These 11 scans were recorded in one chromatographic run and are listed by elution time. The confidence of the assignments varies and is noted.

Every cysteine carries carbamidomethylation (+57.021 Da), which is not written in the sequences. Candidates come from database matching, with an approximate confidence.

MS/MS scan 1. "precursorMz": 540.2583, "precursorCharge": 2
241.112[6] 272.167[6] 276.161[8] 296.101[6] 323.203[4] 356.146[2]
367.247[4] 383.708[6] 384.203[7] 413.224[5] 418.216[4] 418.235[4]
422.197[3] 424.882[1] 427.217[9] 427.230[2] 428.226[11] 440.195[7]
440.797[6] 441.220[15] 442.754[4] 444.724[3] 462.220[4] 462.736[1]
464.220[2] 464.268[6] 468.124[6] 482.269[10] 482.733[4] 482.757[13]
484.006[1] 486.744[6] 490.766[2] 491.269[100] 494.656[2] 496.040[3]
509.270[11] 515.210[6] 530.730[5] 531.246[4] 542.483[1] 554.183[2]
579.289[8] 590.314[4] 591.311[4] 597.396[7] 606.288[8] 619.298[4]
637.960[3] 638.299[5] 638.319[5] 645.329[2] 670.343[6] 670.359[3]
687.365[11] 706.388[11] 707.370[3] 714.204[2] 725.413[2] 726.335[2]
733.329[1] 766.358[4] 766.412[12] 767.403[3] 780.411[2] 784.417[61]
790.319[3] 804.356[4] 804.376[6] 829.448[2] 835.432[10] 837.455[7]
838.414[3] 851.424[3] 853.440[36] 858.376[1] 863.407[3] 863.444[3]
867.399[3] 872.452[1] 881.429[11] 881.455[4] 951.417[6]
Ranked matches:
1. KS[+79.9663]PPKADEK - 99%
Share of listed intensity explained: 52%
Fragment assignments:
491.269 → parent-H3PO4++
784.417 → y7
853.440 → y8-H3PO4
766.412 → y7-H2O
509.270 → int(PPKAD)
687.365 → y6
706.388 → b7-H3PO4
835.432 → b8-H3PO4
384.203 → y7-NH3++
951.417 → y8
383.708 → y7-H2O++
670.343 → y6-NH3
296.101 → b2
590.314 → y5
462.220 → y4
531.246 → parent-H2O++
804.356 → b7
418.216 → b8-H3PO4++
767.403 → y7-NH3
427.230 → y8-H3PO4++

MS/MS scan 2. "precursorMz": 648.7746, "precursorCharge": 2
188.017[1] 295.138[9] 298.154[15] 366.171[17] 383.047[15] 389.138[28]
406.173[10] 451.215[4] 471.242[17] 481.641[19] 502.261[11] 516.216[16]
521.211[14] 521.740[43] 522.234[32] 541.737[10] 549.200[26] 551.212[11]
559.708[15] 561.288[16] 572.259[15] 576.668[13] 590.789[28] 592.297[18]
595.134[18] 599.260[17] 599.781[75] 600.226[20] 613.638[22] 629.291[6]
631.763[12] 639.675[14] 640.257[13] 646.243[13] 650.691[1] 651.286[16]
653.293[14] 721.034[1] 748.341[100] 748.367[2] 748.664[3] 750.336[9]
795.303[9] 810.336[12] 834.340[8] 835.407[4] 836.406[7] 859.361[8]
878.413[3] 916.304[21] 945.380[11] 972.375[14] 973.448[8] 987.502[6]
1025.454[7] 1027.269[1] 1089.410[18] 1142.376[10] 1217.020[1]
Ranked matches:
1. VGS[+79.9663]PQPSSSGGEK - 90%
Share of listed intensity explained: 32%
Fragment assignments:
748.341 → y8
599.781 → parent-H3PO4++
521.740 → y11-H3PO4++
549.200 → b5
651.286 → y7
521.211 → a5
640.257 → parent-NH3++
973.448 → y10

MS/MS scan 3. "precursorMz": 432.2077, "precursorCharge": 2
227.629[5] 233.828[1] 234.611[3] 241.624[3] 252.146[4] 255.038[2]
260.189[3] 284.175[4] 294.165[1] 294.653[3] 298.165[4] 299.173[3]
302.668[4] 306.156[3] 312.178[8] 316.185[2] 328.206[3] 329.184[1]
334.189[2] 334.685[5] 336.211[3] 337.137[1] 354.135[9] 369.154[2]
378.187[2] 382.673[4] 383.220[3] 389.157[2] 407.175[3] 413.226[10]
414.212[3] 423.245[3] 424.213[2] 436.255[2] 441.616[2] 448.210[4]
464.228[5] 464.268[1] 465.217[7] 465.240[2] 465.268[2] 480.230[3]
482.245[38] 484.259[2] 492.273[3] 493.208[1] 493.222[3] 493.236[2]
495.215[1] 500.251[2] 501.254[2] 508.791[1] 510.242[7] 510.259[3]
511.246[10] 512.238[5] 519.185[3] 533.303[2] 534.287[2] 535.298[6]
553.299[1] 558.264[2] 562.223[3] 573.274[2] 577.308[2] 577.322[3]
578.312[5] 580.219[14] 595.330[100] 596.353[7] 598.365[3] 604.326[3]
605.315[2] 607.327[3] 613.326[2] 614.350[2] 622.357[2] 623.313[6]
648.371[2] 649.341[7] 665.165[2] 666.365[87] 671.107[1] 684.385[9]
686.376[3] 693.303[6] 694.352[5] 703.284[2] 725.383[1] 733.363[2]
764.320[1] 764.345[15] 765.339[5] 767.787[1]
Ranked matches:
1. VALS[+79.9663]THR - 95%
Share of listed intensity explained: 55%
Fragment assignments:
595.330 → y5-H3PO4
666.365 → y6-H3PO4
482.245 → y4-H3PO4
764.345 → y6
580.219 → y4
413.226 → y3
312.178 → y2
693.303 → y5
382.673 → y6++
298.165 → y5-H3PO4++
383.220 → parent-H3PO4++
241.624 → y4-H3PO4++
562.223 → y4-H2O
294.165 → y2-H2O

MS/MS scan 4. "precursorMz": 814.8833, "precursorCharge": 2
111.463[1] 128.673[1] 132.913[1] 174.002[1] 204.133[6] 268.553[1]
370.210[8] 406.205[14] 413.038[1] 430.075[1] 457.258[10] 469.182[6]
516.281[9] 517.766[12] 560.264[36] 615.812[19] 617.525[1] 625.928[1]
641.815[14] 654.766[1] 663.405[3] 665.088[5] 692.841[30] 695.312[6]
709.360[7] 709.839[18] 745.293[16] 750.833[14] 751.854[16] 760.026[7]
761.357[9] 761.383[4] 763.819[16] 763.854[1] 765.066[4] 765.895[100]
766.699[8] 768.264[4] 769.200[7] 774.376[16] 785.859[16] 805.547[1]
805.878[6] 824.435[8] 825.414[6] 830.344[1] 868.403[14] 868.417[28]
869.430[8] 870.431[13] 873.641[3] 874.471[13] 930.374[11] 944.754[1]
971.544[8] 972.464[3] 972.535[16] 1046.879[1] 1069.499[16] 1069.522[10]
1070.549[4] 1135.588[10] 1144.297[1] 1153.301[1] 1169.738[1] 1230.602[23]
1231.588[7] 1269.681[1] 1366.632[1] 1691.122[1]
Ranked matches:
1. RHEHPPNPPVS[+79.9663]PGK - 99%
Share of listed intensity explained: 48%
Fragment assignments:
765.895 → parent-H3PO4++
560.264 → b4
692.841 → b13-H3PO4++
868.417 → b7
1230.602 → b11-H3PO4
615.812 → b11-H3PO4++
1069.499 → y10
406.205 → int(PPNP)
874.471 → y9-H3PO4
761.357 → y7
971.544 → y10-H3PO4
370.210 → y4-H3PO4
204.133 → y2
805.878 → parent-H2O++
972.464 → y9

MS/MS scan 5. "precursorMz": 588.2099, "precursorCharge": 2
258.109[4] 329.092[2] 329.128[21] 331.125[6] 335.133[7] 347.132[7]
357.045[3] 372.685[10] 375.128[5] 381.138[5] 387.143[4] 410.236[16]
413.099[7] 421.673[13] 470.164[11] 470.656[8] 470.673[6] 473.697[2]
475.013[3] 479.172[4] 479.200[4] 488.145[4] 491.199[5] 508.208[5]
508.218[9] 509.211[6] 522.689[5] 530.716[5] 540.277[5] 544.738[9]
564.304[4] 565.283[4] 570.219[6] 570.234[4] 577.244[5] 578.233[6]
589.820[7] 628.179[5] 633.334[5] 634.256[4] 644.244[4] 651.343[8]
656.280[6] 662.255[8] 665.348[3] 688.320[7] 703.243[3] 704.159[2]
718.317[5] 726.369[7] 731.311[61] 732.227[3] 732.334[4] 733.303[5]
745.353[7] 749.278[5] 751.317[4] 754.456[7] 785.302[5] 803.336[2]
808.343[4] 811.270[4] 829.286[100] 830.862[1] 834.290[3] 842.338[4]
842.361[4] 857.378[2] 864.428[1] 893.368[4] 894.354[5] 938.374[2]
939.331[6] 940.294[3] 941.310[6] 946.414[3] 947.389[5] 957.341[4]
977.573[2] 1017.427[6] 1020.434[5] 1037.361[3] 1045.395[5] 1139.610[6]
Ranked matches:
1. MSQPGS[+79.9663]PS[+79.9663]PK - 99%
Share of listed intensity explained: 47%
Fragment assignments:
829.286 → y7
731.311 → y7-H3PO4
329.128 → b3-H2O
410.236 → y4-H3PO4
470.164 → y8-H2O++
508.218 → y4
470.656 → y8-NH3++
347.132 → b3
939.331 → y8-H2O
522.689 → y9++
577.244 → y5-H3PO4
957.341 → y8
634.256 → y6-H3PO4
811.270 → y7-H2O
570.234 → b6-H3PO4
479.172 → y8++
834.290 → b8-H3PO4
732.227 → y6
946.414 → y9-H3PO4
473.697 → y9-H3PO4++

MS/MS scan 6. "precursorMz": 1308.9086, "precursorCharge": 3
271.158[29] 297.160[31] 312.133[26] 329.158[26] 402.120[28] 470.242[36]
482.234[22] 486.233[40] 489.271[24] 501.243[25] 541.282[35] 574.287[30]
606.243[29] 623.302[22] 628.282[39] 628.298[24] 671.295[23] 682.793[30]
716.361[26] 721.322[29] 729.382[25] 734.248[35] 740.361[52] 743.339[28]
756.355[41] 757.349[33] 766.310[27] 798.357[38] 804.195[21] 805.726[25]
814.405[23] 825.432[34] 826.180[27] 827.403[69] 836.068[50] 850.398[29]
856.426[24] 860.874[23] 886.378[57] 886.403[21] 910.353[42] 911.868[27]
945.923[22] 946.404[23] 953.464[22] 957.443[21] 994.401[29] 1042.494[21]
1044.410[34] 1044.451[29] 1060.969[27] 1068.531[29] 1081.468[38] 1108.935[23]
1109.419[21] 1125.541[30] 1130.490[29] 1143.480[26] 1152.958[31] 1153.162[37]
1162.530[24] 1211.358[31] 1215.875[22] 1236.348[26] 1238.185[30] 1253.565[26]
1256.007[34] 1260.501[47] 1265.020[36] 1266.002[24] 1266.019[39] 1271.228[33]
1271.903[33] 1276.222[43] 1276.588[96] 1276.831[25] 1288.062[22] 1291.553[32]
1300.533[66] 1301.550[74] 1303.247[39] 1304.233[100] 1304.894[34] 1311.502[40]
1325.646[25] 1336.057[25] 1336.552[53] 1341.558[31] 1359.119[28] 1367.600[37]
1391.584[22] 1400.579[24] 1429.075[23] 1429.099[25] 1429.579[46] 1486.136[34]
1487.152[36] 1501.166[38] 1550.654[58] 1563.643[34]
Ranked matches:
1. AAAGAQASQAQLGEAAGPASETPAGTES[+79.9663]PHSSASPCQEHK - 80%
Fragment assignments:
827.403 → b10
1300.533 → y25++
1336.552 → y26++ iso1
756.355 → b9
1303.247 → parent-NH3+++
798.357 → y6
470.242 → b6
1265.020 → y24++
541.282 → b7
1044.410 → y19++
1256.007 → y24-H2O++
1291.553 → y25-H2O++
682.793 → y12++
1130.490 → y10
1068.531 → b12
402.120 → int(S[+79.9663]PH)
766.310 → y13++
1143.480 → y21-H2O++
1429.099 → y28++
1325.646 → b15
1336.057 → y26++
1400.579 → y27++
628.298 → b8
860.874 → y16-H3PO4++
1108.935 → y20++
1391.584 → y27-H2O++

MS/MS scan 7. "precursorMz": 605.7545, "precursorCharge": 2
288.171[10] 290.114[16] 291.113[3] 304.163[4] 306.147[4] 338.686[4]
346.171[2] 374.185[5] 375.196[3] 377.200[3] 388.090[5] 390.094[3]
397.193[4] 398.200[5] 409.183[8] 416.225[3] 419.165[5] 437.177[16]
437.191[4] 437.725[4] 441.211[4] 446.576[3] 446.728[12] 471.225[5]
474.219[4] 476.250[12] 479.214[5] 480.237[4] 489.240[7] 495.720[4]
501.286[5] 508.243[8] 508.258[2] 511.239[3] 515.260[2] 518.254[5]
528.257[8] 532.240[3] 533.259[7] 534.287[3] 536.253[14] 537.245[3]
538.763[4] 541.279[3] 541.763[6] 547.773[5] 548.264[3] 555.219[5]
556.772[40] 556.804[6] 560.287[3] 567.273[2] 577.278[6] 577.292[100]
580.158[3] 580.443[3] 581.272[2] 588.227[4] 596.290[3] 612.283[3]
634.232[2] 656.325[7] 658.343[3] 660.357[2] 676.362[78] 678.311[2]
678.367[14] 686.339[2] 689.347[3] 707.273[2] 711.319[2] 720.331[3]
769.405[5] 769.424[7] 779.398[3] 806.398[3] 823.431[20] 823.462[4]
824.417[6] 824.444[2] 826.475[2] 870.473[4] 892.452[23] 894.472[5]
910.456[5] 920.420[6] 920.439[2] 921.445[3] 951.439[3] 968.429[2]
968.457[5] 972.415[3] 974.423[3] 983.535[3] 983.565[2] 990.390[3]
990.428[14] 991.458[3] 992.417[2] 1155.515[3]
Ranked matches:
1. GYS[+79.9663]FVTTAER - 99%
Share of listed intensity explained: 55%
Fragment assignments:
577.292 → y5
676.362 → y6
556.772 → parent-H3PO4++
892.452 → y8-H3PO4
823.431 → y7
437.177 → b4-H3PO4
290.114 → b3-H3PO4
990.428 → y8
536.253 → b5-H3PO4
446.728 → y8-H3PO4++
476.250 → y4
528.257 → y9-H3PO4++
388.090 → b3
338.686 → y6++
304.163 → y2
495.720 → y8++
658.343 → y6-H2O
972.415 → y8-H2O
375.196 → y3
806.398 → y7-NH3
634.232 → b5

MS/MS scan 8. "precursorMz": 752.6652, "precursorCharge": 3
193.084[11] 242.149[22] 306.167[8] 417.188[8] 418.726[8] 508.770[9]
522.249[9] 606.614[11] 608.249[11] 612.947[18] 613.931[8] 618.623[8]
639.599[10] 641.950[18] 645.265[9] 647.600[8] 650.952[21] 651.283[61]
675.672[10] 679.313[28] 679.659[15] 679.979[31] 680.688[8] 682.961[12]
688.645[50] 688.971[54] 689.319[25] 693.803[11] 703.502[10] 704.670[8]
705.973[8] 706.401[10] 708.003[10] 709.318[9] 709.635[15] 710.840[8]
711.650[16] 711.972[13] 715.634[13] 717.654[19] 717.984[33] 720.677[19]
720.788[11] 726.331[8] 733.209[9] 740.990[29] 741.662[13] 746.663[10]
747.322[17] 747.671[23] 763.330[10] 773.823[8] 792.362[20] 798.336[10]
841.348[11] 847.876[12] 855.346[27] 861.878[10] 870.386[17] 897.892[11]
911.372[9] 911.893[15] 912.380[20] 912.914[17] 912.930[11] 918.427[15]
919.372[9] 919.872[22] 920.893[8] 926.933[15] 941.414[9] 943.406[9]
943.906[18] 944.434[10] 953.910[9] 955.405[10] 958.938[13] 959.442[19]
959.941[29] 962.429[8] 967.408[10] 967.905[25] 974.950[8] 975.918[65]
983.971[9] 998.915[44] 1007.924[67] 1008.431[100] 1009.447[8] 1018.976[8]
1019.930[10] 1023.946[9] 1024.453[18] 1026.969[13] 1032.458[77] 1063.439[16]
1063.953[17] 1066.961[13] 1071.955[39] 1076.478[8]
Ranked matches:
1. IQEFCNLHQS[+79.9663]KEENLISS - 90%
Share of listed intensity explained: 36%
Fragment assignments:
1008.431 → y16++ iso1
1032.458 → b16++
1007.924 → y16++
975.918 → b15++
998.915 → y16-H2O++
1071.955 → y17++
959.941 → y16-H3PO4++ iso2
242.149 → b2
959.442 → y16-H3PO4++ iso1
1024.453 → b8-H2O
943.906 → y15++ iso1
870.386 → b14-H3PO4++
1063.439 → y17-NH3++
926.933 → b15-H3PO4++
1066.961 → b17-H2O++
958.938 → y16-H3PO4++
193.084 → y2
967.408 → b15-NH3++
746.663 → parent-H2O+++
919.372 → b14++
1023.946 → b16-NH3++
943.406 → y15++
306.167 → y3

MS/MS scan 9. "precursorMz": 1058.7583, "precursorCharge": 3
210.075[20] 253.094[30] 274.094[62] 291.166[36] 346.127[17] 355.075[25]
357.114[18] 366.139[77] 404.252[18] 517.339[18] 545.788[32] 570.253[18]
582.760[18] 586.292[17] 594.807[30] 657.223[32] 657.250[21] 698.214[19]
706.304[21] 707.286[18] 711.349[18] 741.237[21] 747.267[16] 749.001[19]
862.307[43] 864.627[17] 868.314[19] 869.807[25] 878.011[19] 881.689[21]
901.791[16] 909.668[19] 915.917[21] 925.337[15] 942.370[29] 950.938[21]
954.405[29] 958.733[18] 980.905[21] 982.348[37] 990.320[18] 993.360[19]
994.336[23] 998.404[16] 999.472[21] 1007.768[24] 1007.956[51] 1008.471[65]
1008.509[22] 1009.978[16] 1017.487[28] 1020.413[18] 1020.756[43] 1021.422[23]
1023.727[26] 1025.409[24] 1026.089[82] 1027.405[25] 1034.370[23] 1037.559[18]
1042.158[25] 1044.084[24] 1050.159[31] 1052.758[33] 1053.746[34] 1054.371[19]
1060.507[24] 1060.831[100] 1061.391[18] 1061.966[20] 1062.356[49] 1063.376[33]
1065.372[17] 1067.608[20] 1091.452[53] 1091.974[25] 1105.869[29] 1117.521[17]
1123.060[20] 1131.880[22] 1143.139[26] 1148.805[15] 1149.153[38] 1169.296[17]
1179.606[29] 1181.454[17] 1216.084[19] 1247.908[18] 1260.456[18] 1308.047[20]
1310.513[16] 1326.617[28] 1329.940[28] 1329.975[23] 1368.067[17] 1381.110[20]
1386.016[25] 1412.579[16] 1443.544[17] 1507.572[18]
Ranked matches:
1. ADEESDSQMS[+79.9663]PSHSSTDDHSNWFIIGSK - 85%
Share of listed intensity explained: 24%
Fragment assignments:
1026.089 → parent-H3PO4+++
1091.452 → y19++
1007.956 → y18++
1062.356 → b19++
862.307 → b8
291.166 → y3
1052.758 → parent-H2O+++
594.807 → y10++
1105.869 → b20++
869.807 → b16-H2O++
1386.016 → b24++
915.917 → y16++
999.472 → y18-NH3++
950.938 → y17-NH3++
741.237 → b13++
1381.110 → y25-H3PO4++
993.360 → b9
404.252 → y4
517.339 → y5
586.292 → y10-NH3++

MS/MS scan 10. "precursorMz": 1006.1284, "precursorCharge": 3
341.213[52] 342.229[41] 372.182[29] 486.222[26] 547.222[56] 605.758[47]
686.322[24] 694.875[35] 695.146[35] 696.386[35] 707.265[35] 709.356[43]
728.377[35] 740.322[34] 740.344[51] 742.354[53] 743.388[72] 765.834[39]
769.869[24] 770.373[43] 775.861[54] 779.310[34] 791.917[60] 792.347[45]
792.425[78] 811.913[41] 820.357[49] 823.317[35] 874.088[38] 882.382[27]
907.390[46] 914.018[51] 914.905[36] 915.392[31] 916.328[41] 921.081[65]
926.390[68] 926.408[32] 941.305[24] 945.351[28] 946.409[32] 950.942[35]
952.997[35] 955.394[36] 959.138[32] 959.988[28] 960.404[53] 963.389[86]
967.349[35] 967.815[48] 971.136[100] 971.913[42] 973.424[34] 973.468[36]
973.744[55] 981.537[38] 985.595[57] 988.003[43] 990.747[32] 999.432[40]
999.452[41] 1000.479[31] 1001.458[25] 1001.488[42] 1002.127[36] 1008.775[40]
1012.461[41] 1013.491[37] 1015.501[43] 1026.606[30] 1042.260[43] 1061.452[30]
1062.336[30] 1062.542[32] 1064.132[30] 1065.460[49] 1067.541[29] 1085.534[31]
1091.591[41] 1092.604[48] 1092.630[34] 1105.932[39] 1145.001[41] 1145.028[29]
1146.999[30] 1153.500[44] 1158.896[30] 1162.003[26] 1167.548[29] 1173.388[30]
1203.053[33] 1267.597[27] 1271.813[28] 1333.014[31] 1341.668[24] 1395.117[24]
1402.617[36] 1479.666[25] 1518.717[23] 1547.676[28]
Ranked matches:
1. NLEELEEKS[+79.9663]TT[+79.9663]PPPAEPVSLPQEPPK - 50%
2. NLEELEEKS[+79.9663]T[+79.9663]TPPPAEPVSLPQEPPK - 25%
3. NLEELEEKST[+79.9663]T[+79.9663]PPPAEPVSLPQEPPK - 15%
Fragment assignments under the best match:
963.389 → b16++
792.425 → y15++ iso1
743.388 → y14++
791.917 → y15++
341.213 → y3
1012.461 → b18-H3PO4++
1091.591 → y10
765.834 → b13-H3PO4++
973.468 → parent-H3PO4+++
694.875 → y13++
1061.452 → b18++
1145.028 → y20++
486.222 → b4
1395.117 → y24++

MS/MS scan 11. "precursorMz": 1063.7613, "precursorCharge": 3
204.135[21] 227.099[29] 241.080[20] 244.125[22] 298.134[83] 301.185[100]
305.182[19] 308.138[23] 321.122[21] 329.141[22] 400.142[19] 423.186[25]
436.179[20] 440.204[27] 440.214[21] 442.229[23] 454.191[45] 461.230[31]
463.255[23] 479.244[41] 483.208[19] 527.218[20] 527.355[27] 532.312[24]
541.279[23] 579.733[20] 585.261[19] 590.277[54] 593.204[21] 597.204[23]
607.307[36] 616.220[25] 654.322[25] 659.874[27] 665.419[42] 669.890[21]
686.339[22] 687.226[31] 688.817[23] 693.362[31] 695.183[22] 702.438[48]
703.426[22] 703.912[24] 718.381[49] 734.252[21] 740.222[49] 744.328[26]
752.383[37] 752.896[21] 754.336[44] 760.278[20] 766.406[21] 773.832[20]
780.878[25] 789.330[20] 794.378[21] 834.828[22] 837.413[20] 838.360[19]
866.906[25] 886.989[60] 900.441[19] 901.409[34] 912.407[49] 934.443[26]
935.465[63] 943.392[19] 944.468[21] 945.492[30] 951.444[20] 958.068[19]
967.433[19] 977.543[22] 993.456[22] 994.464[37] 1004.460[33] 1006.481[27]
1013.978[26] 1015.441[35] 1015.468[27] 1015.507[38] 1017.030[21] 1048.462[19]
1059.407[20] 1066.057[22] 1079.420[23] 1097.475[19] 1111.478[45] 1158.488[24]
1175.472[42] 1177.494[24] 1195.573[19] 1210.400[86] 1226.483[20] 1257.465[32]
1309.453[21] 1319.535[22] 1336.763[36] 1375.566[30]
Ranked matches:
1. GTGAGGDS[+79.9663]GPEEDYLSLGAEACNFM[+15.9949]QSSSAK - 55%
2. GT[+79.9663]GAGGDSGPEEDYLSLGAEACNFM[+15.9949]QSSSAK - 25%
3. GTGAGGDSGPEEDY[+79.9663]LSLGAEACNFM[+15.9949]QSSSAK - 5%
4. GTGAGGDSGPEEDYLS[+79.9663]LGAEACNFM[+15.9949]QSSSAK - 5%
Fragment assignments under the best match:
1210.400 → b13
590.277 → y6-NH3
740.222 → b9
1111.478 → y10-CH4SO
754.336 → y7
1175.472 → y10
479.244 → y5
607.307 → y6
1015.441 → y9
901.409 → y8
461.230 → y5-H2O
1375.566 → y12
579.733 → y10-NH3++
837.413 → y8-CH4SO
305.182 → y3

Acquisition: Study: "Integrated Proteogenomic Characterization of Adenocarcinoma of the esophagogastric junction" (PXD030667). Sample origin: Homo sapiens. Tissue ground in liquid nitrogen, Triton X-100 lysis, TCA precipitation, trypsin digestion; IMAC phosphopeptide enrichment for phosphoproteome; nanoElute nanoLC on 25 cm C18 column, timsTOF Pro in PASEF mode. For digestion, trypsin was used.